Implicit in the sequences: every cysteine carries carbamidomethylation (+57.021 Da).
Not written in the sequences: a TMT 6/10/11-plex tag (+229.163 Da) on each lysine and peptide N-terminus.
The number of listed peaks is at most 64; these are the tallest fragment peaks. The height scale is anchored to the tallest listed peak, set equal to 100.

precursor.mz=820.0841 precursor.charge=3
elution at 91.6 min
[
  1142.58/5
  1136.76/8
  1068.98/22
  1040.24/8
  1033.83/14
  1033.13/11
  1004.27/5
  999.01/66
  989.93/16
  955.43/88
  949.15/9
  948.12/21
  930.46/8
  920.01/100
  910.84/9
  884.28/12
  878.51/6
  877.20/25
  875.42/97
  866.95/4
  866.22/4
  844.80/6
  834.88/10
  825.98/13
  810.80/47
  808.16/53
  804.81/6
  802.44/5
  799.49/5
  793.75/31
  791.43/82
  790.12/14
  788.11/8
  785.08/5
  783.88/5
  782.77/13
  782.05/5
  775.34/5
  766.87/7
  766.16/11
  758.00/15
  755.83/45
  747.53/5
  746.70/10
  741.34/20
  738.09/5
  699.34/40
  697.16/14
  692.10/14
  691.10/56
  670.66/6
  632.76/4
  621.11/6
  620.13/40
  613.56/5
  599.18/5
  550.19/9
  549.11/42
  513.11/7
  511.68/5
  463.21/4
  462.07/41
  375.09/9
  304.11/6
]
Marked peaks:
304.11: y2
375.09: y3
462.07: y4
463.21: y4 iso1
549.11: y5
550.19: y5 iso1
599.18: b4
620.13: y6
621.11: y6 iso1
670.66: b12 2+
691.10: y7
692.10: y7 iso1
697.16: b5-NH3
699.34: b13 2+
746.70: b14-H2O 2+
755.83: b14 2+
790.12: y8
791.43: b15 2+
825.98: b16-H2O 2+
834.88: b16 2+
875.42: b17-H2O 2+
877.20: y9
884.28: b17 2+
910.84: b18-H2O 2+
920.01: b18 2+
948.12: y10
949.15: y10 iso1
955.43: b19 2+
989.93: b20-H2O 2+
999.01: b20 2+
1040.24: b9
1068.98: b22-H2O 2+
1142.58: b23 2+
Peptide call: GALQDGPTADANGLASVAASSAER [almost certain, 99%]
Formula: C98[13C]4H169N30[15N]O39; Theoretical neutral mass: 2457.2298 Da; Share of listed intensity explained: 74%; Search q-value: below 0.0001; Protein: [F-actin]-monooxygenase MICAL3 (Mical3, Q8CJ19); Position in protein: 843-866; Neutral mass: 2457.230 Da; Order not shown by the fragments: G1-Q4, D5-A9, D10-N12

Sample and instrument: Sample organism: Mus musculus. enzyme=trypsin. Fragmentation type: CID. Fragment tolerance: 0.5 m/z.